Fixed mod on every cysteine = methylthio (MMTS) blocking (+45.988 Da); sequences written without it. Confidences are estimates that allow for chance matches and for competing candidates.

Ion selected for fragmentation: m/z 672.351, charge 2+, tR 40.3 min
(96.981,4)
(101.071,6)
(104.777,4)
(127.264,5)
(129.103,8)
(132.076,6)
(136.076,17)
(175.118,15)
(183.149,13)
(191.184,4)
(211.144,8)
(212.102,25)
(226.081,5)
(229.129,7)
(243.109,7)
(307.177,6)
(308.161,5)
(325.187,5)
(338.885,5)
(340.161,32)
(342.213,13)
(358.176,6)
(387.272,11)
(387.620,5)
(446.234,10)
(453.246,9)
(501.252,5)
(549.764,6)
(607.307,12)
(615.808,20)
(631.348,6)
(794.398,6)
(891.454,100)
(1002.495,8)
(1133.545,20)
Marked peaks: y1 +R at 175.118; y3 +VL at 387.272; y5 +ED at 631.348; y6 +Y at 794.398; y7 +P at 891.454; y7^2+ at 446.234; y9 +NQ at 1133.545; y10^2+ +P at 615.808; b2 +LP at 211.144; b3 +N at 325.187; b4 +Q at 453.246; y8-NH3 at 1002.495; y8-H2O^2+ at 501.252; y10-NH3^2+ at 607.307; b3-H2O at 307.177; b3-NH3 at 308.161; a2 at 183.149; internal-PN at 212.102; internal-NQ at 243.109; internal-PNQ at 340.161; immonium Q at 101.071; immonium Y at 136.076
First choice: LPNQPYEDVLR (99%)
Modified residues: none; Chemical formula: C60H94N16O19; Calculated monoisotopic mass: 1342.6881 Da; Explained intensity: 82%; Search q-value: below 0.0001; Species: Diaphorina citri; Precursor neutral mass: 1342.687 Da; Order not shown by the fragments: E7-D8, V9-L10

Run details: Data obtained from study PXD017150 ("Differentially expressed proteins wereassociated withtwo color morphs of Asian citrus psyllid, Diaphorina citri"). Species: Diaphorina citri. Enzymatic digestion was performed using trypsin. Acquisition was done on Q Exactive.